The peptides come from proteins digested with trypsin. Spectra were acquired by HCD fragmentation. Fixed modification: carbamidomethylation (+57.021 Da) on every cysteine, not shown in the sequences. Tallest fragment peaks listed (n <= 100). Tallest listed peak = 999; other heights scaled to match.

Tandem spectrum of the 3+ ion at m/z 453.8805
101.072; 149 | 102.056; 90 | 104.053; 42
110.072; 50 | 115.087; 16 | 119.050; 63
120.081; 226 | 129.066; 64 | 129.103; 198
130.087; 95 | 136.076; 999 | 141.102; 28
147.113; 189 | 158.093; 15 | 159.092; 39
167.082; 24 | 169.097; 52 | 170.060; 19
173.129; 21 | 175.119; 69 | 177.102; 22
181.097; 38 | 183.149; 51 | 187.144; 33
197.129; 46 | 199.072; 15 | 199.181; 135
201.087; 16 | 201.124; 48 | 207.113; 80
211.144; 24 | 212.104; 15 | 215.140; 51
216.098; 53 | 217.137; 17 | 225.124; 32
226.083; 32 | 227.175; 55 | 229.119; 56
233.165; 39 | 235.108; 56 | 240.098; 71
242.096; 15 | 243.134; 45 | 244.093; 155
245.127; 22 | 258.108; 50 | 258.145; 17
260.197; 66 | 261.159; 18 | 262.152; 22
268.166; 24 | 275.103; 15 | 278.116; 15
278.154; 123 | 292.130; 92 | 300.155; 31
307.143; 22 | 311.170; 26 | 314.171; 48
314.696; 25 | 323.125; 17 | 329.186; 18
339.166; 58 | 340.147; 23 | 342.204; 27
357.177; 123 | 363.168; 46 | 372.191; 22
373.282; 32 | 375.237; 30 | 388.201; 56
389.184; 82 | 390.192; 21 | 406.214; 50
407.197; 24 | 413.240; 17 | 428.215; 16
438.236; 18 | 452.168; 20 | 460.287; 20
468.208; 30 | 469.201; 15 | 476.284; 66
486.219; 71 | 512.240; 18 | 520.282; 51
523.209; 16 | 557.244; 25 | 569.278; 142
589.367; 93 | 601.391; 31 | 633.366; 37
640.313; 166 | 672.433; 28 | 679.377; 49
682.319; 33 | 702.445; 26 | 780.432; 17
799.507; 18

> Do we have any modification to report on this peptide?
No, nothing to report.

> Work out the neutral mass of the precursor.
The value is 1358.620 Da, the product of (m/z − 1.00728) and 3.

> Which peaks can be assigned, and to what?
147.113  y1 +K
278.154  y2 +M
406.214  y3 +Q
569.278  y4 +Y
640.313  y5 +A
244.093  b2 +NE
357.177  b3 +L
486.219  b4 +E
129.103  y1-H2O
130.087  y1-NH3
388.201  y3-H2O
389.184  y3-NH3
226.083  b2-H2O
339.166  b3-H2O
340.147  b3-NH3
468.208  b4-H2O
216.098  a2
329.186  a3
201.087  internal-EA
207.113  internal-AY-CO
215.140  internal-EL-CO
225.124  internal-EL-H2O
235.108  internal-AY
243.134  internal-EL
292.130  internal-YQ
314.171  internal-LEA
363.168  internal-AYQ
101.072  Q immonium
102.056  E immonium
104.053  M immonium
136.076  Y immonium

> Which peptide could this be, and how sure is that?
NELEAYAYQMK (prob. 0.99)
Looks chimeric with: YKPAVPILTISR [z=3] - y1 175.119, y2 262.152, y3 375.237, y4 476.284, y5 589.367, y7 799.507